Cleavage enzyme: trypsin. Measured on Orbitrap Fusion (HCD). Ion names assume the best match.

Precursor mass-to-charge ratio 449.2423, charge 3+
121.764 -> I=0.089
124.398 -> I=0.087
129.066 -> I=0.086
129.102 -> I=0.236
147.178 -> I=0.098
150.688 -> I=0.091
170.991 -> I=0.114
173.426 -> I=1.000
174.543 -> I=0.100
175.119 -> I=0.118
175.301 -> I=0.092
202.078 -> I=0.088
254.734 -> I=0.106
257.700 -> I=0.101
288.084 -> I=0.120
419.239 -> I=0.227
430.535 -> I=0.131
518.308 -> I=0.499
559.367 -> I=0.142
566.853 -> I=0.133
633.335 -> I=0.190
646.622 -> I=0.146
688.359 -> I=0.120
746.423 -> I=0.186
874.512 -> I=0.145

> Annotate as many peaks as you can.
b2 = 129.07, y1 = 175.12, int GDD = 288.08, y3 = 419.24, y4 = 518.31, y5 = 633.34, y6 = 746.42, y7 = 874.51

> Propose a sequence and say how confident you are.
AGDDLKIDVPFR
How sure: firm

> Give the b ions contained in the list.
b2.

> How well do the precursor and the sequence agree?
The calculated m/z equals 449.2419; accordingly, the error equals +1.0 ppm.